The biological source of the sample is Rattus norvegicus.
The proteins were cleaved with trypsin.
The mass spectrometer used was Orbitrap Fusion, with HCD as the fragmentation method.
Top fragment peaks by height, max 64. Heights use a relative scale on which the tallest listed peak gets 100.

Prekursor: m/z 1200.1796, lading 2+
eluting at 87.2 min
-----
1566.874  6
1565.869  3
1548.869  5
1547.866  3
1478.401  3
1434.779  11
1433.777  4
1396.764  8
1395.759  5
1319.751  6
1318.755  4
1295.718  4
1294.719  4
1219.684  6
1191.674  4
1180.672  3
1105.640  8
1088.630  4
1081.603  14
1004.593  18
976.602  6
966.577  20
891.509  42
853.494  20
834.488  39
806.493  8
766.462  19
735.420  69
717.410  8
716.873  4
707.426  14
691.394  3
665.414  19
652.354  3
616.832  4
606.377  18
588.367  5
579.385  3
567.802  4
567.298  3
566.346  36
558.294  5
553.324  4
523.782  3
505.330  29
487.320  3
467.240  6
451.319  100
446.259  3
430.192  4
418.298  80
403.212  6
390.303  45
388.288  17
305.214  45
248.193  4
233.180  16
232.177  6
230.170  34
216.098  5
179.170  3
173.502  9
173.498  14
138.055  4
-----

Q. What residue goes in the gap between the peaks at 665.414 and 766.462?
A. Gap: 101.048 | Match: threonine (T) | Residue mass: 101.048

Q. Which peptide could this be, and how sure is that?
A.
* [TMTpro]-ISTEVGITNVDLSTVDK[TMTpro] (0.99)

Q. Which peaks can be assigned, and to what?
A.
216.098  internal TN
305.214  intact tag
390.303  a1
418.298  b1
430.192  internal TNVD
451.319  y1
487.320  b2-18
505.330  b2
566.346  y2
588.367  b3-18
606.377  b3
665.414  y3
707.426  a4
717.410  b4-18
735.420  b4
766.462  y4
806.493  a5
834.488  b5
853.494  y5
891.509  b6
966.577  y6
976.602  a7
1004.593  b7
1081.603  y7
1105.640  b8
1180.672  y8
1191.674  precursor-17^2+
1219.684  b9
1294.719  y9
1295.718  y9 M+1
1318.755  b10
1319.751  b10 M+1
1395.759  y10
1396.764  y10 M+1
1433.777  b11
1547.866  y12-18
1548.869  y12-18 M+1
1565.869  y12

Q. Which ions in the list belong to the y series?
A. y1, y2, y3, y4, y5, y6, y7, y8, y9, y10 and y12.